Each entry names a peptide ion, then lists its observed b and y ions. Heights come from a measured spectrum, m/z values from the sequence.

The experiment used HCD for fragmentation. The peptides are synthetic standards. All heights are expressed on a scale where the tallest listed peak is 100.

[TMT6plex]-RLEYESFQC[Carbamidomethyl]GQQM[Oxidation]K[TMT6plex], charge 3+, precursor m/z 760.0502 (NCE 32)
193.64 ... 3 = b1²⁺, 262.16 ... 3 = y2²⁺, 314.70 ... 15 = b3²⁺, 326.19 ... 6 = y3²⁺, 376.28 ... 65 = y1, 386.27 ... 8 = b1, 390.22 ... 3 = y4²⁺, 396.23 ... 5 = b4²⁺,
418.73 ... 3 = y5²⁺, 460.76 ... 35 = b5²⁺, 498.74 ... 9 = y6²⁺, 499.36 ... 3 = b2, 504.27 ... 30 = b6²⁺, 523.31 ... 36 = y2, 562.77 ... 3 = y7²⁺, 577.81 ... 32 = b7²⁺,
641.84 ... 100 = b8²⁺, 651.37 ... 38 = y3, 721.85 ... 39 = b9²⁺, 750.36 ... 35 = b10²⁺, 779.43 ... 9 = y4, 791.46 ... 5 = b4, 814.39 ... 59 = b11²⁺, 836.45 ... 27 = y5,
878.42 ... 29 = b12²⁺, 920.50 ... 20 = b5, 951.94 ... 3 = b13²⁺, 996.48 ... 20 = y6, 1007.54 ... 18 = b6, 1124.54 ... 5 = y7, 1154.60 ... 24 = b7, 1282.66 ... 24 = b8,
1358.64 ... 2 = y9, 1442.69 ... 3 = b9, 1499.72 ... 8 = b10, 1627.77 ... 5 = b11

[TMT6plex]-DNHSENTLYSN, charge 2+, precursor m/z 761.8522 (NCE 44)
133.06 ... 33 = y1, 220.09 ... 27 = y2, 345.20 ... 58 = b1, 406.69 ... 62 = b5²⁺, 459.24 ... 100 = b2, 463.71 ... 66 = b6²⁺, 514.24 ... 10 = b7²⁺, 596.30 ... 55 = b3,
683.33 ... 17 = b4, 812.37 ... 10 = b5, 926.42 ... 9 = b6, 927.41 ... 3 = y8, 1027.46 ... 1 = b7

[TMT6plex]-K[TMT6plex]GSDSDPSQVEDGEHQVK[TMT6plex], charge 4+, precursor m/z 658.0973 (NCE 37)
366.24 ... 1 = b3²⁺, 370.73 ... 36 = y4²⁺, 376.28 ... 33 = y1, 423.76 ... 31 = b4²⁺, 435.26 ... 1 = y5²⁺, 463.77 ... 21 = y6²⁺, 467.27 ... 2 = b5²⁺, 475.34 ... 42 = y2,
521.28 ... 9 = y7²⁺, 524.79 ... 100 = b6²⁺, 573.31 ... 3 = b7²⁺, 585.80 ... 2 = y8²⁺, 603.40 ... 35 = y3, 616.83 ... 12 = b8²⁺, 635.34 ... 2 = y9²⁺, 676.33 ... 10 = b15³⁺,
680.86 ... 29 = b9²⁺, 719.01 ... 8 = b16³⁺, 730.39 ... 12 = b10²⁺, 740.46 ... 8 = y4, 742.88 ... 2 = y11²⁺, 752.04 ... 2 = b17³⁺, 791.41 ... 12 = y12²⁺, 794.91 ... 8 = b11²⁺,
846.51 ... 2 = b4, 852.43 ... 15 = b12²⁺, 880.94 ... 5 = b13²⁺, 892.44 ... 2 = y14²⁺, 926.53 ... 2 = y6, 945.46 ... 10 = b14²⁺, 1041.55 ... 2 = y7, 1048.57 ... 7 = b6,
1170.60 ... 2 = y8

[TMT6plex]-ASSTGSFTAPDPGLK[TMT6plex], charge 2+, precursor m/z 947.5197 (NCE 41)
301.21 ... 19 = b1, 376.28 ... 32 = y1, 388.24 ... 15 = b2, 475.27 ... 13 = b3, 546.38 ... 10 = y3, 576.32 ... 9 = b4, 633.34 ... 12 = b5, 643.43 ... 100 = y4,
720.37 ... 22 = b6, 758.46 ... 1 = y5, 855.51 ... 6 = y6, 867.44 ... 14 = b7, 926.55 ... 1 = y7, 968.49 ... 16 = b8, 1039.53 ... 6 = b9, 1251.61 ... 6 = b11

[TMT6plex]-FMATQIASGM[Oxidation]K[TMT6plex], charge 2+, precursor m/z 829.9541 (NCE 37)
376.28 ... 53 = y1, 377.24 ... 100 = b1, 508.28 ... 78 = b2, 523.31 ... 2 = y2, 579.32 ... 67 = b3, 580.33 ... 12 = y3, 667.36 ... 9 = y4, 680.36 ... 50 = b4,
738.40 ... 10 = y5, 808.42 ... 94 = b5, 851.49 ... 5 = y6, 921.51 ... 51 = b6, 979.54 ... 3 = y7, 992.54 ... 39 = b7, 1079.58 ... 16 = b8, 1080.59 ... 7 = y8,
1136.60 ... 13 = b9, 1151.63 ... 2 = y9, 1282.67 ... 3 = y10, 1283.63 ... 3 = b10

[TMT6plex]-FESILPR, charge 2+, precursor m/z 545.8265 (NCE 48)
175.12 ... 44 = y1, 272.17 ... 44 = y2, 377.24 ... 25 = b1, 385.26 ... 8 = y3, 498.34 ... 4 = y4, 506.28 ... 58 = b2, 585.37 ... 18 = y5, 593.31 ... 100 = b3,
706.40 ... 20 = b4, 714.41 ... 5 = y6, 819.48 ... 3 = b5

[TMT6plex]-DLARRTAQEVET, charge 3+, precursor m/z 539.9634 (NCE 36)
120.07 ... 46 = y1, 249.11 ... 4 = y2, 343.21 ... 4 = b4²⁺, 345.20 ... 46 = b1, 421.26 ... 6 = b5²⁺, 458.28 ... 6 = b2, 507.31 ... 15 = b7²⁺, 571.34 ... 13 = b8²⁺,
635.86 ... 100 = b9²⁺, 637.35 ... 42 = y11²⁺, 685.39 ... 27 = b10²⁺, 749.91 ... 35 = b11²⁺

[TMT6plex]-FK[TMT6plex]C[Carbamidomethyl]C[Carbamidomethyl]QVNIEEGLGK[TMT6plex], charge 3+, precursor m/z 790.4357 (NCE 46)
367.75 ... 8 = b2²⁺, 376.28 ... 53 = y1, 377.24 ... 41 = b1, 431.25 ... 13 = y6²⁺, 433.30 ... 100 = y2, 447.77 ... 12 = b3²⁺, 527.78 ... 62 = b4²⁺, 546.38 ... 19 = y3,
591.81 ... 94 = b5²⁺, 603.40 ... 51 = y4, 641.35 ... 17 = b6²⁺, 698.37 ... 48 = b7²⁺, 732.45 ... 27 = y5, 734.50 ... 15 = b2, 861.49 ... 26 = y6, 894.53 ... 7 = b3,
997.52 ... 22 = b13²⁺, 1054.56 ... 9 = b4, 1182.62 ... 9 = b5

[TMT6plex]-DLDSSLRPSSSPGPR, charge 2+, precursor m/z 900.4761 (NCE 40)
175.12 ... 65 = y1, 272.17 ... 23 = y2, 345.20 ... 54 = b1, 426.25 ... 32 = y4, 458.28 ... 21 = b2, 527.29 ... 12 = y10²⁺, 573.31 ... 58 = b3, 614.33 ... 100 = y12²⁺,
660.34 ... 16 = b4, 728.38 ... 42 = y14²⁺, 747.37 ... 26 = b5, 784.39 ... 96 = y8, 813.42 ... 17 = b14²⁺, 860.46 ... 22 = b6

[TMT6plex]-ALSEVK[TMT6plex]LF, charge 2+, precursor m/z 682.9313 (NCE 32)
301.21 ... 43 = b1, 414.29 ... 32 = b2, 501.32 ... 12 = b3, 543.85 ... 75 = b6²⁺, 600.39 ... 100 = b7²⁺, 630.37 ... 29 = b4, 636.43 ... 20 = y3, 729.43 ... 21 = b5,
735.50 ... 19 = y4, 864.54 ... 9 = y5, 951.57 ... 26 = y6, 1064.66 ... 21 = y7

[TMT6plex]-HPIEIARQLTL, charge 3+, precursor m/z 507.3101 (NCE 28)
132.10 ... 31 = y1, 233.15 ... 38 = y2, 289.19 ... 38 = b3²⁺, 353.71 ... 77 = b4²⁺, 367.23 ... 100 = b1, 410.25 ... 15 = b5²⁺, 464.28 ... 15 = b2, 523.82 ... 8 = b7²⁺,
577.37 ... 23 = b3, 587.85 ... 23 = b8²⁺, 630.39 ... 23 = y5, 644.39 ... 54 = b9²⁺, 694.91 ... 46 = b10²⁺, 701.43 ... 23 = y6, 706.41 ... 15 = b4, 814.51 ... 23 = y7,
943.56 ... 46 = y8

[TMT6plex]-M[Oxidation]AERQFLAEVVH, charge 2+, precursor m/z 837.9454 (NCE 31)
156.08 ... 100 = y1, 255.15 ... 30 = y2, 354.21 ... 6 = y3, 377.21 ... 1 = b1, 483.26 ... 3 = y4, 554.29 ... 3 = y5, 561.30 ... 2 = b7²⁺, 577.29 ... 1 = b3,
596.82 ... 2 = b8²⁺, 661.34 ... 35 = b9²⁺, 667.38 ... 1 = y6, 710.88 ... 45 = b10²⁺, 760.41 ... 37 = b11²⁺, 1098.61 ... 2 = y9, 1121.60 ... 2 = b7, 1192.63 ... 1 = b8,
1298.69 ... 3 = y11, 1321.68 ... 7 = b9, 1420.75 ... 7 = b10, 1519.81 ... 12 = b11

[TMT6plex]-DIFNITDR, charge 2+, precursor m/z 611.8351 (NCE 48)
175.12 ... 100 = y1, 290.15 ... 7 = y2, 345.20 ... 92 = b1, 391.19 ... 6 = y3, 458.28 ... 52 = b2, 504.28 ... 4 = y4, 605.35 ... 33 = b3, 618.32 ... 4 = y5,
719.39 ... 35 = b4, 765.39 ... 4 = y6, 832.48 ... 1 = b5, 878.47 ... 12 = y7

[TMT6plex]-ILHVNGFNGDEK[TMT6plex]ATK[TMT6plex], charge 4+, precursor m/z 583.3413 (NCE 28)
297.20 ... 100 = b3²⁺, 343.25 ... 5 = b1, 346.74 ... 27 = b4²⁺, 376.28 ... 18 = y1, 403.76 ... 59 = b5²⁺, 432.27 ... 41 = b6²⁺, 453.31 ... 9 = y4²⁺, 456.34 ... 36 = b2,
477.32 ... 5 = y2, 505.80 ... 14 = b7²⁺, 517.83 ... 50 = y5²⁺, 546.97 ... 9 = y11³⁺, 548.36 ... 9 = y3, 562.82 ... 23 = b8²⁺, 575.35 ... 23 = y6²⁺, 579.99 ... 18 = y12³⁺,
591.34 ... 5 = b9²⁺, 593.40 ... 77 = b3, 603.86 ... 68 = y7²⁺, 648.85 ... 14 = b10²⁺, 652.36 ... 9 = b14³⁺, 660.88 ... 91 = y8²⁺, 692.47 ... 14 = b4, 734.41 ... 23 = y9²⁺,
762.92 ... 73 = y10²⁺, 819.95 ... 100 = y11²⁺, 869.48 ... 9 = y12²⁺